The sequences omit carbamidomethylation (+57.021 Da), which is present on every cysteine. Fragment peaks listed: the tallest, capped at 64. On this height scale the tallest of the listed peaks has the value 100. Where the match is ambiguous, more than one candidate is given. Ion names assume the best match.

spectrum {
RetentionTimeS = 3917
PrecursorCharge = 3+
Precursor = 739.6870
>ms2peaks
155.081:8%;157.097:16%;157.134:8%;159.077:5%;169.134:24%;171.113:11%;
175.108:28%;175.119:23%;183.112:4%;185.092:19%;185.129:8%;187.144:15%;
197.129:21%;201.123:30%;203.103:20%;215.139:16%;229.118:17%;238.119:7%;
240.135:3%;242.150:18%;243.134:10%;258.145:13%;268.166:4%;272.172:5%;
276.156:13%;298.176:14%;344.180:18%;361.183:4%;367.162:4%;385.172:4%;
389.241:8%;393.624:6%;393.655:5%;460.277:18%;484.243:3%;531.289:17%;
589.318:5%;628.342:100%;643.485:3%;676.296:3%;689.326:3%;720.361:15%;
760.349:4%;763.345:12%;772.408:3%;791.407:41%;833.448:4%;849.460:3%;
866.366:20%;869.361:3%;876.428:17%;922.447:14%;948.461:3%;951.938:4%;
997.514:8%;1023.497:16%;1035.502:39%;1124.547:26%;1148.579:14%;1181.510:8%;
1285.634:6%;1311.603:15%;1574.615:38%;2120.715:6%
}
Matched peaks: y1 +R 175.119; y3 +AD 361.183; y5 +GI 531.289; y6 +P 628.342; y7 +Y 791.407; y8 +M 922.447; y9 +T 1023.497; y13 1311.603; b2 +DL 229.118; b6-H2O 676.296; a2 201.123; int. LSG-H2O 240.135; int. GIA 242.150; int. LSG 258.145; int. PGI 268.166
Best hit: DLYSNTVLSGGSTMYPGIADR
Posterior probability: 0.90
Mods: none
Error: -1.3 ppm
Matched intensity: 36%
Cleavages seen: 9 of 20
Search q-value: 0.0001
Observed mass: 2216.039 Da
Probable second peptide in the scan: TTLEENENHISDIMEALEK/3 at m/z 739.35, with b2 203.103; y2 276.156; y3 389.241; y4 460.277; y5 589.318; y6 720.361; y7 833.448; y9 1035.502

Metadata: Taxonomy: Schistosoma mansoni. Recorded for this sample: material: esophageal fragment; time: adult, 45 days after mouse infection. The proteins had been digested by trypsin.